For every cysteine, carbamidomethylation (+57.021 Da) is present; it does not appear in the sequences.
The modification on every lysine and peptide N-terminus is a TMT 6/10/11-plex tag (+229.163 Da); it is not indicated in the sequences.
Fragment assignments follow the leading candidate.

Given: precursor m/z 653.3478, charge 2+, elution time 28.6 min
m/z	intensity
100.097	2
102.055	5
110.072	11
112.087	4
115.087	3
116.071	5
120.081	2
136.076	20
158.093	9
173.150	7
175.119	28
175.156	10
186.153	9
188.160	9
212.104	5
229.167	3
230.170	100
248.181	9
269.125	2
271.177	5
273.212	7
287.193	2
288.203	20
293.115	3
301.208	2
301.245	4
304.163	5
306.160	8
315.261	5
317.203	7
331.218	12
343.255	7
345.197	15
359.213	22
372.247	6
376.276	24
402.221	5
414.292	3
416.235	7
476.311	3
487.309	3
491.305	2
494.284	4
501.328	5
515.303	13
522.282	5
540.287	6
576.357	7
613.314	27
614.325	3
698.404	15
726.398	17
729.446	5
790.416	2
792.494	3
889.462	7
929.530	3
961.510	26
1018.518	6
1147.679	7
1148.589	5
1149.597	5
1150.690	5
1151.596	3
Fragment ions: 175.119 (y1 +R) | 288.203 (y2 +L) | 961.510 (y8) | 345.197 (b1 +D) | 402.221 (b2 +G) | 613.314 (b4 +PN) | 726.398 (b5 +I) | 889.462 (b6 +Y) | 158.093 (y1-NH3) | 271.177 (y2-NH3) | 790.416 (y6-NH3) | 317.203 (a1) | 698.404 (a5) | 269.125 (internal GPN) | 102.055 (imm. E) | 112.087 (imm. R-NH3) | 136.076 (imm. Y) | 230.170 (intact tag)
Putative peptide: DGPNIYELR
Estimated probability: 99%
Elemental formula: C55[13C]4H93N14[15N]O18
Explained intensity: 52%
Bond coverage: 7 of 8
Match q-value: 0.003
From protein: Protein NipSnap homolog 2 (nipsnap2, Q9PU58)
Residues: 182-190
Protein's organism: Danio rerio
Precursor neutral mass: 1304.681 Da

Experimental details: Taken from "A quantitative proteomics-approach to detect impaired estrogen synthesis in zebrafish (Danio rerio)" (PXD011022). Organism: Danio rerio. Experimental condition: material: testis; time: 21 days exposure. The digestion used trypsin. Acquisition was done on Q Exactive.